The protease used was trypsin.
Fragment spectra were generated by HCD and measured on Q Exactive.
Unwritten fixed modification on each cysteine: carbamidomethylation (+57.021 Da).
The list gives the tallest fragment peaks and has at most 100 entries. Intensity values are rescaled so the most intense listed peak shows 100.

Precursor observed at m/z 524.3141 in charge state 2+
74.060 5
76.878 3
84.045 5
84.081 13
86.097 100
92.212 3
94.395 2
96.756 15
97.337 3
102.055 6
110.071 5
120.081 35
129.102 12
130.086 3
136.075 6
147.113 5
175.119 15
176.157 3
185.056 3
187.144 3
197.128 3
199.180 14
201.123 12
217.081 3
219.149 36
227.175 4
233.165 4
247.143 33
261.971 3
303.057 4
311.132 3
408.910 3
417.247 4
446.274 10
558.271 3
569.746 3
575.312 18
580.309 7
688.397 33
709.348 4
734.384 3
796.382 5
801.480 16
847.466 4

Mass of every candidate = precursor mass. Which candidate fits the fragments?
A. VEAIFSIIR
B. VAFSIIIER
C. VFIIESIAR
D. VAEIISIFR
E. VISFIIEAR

C, i.e. VFIIESIAR. For the b and y ions, the match counts are 1 for A, 2 for B, 6 for C, 1 for D and 1 for E.

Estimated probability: 99%
What each peak is: 86.097 -> imm(L/I) | 219.149 -> a2 | 120.081 -> imm(F) | 247.143 -> b2 | 688.397 -> y6 | 575.312 -> y5 | 801.480 -> y7 | 175.119 -> y1 | 199.180 -> int(II-28) | 201.123 -> int(SI) | 446.274 -> y4 | 102.055 -> imm(E) | 84.045 -> imm(E-18) | 227.175 -> int(II) | 217.081 -> int(ES)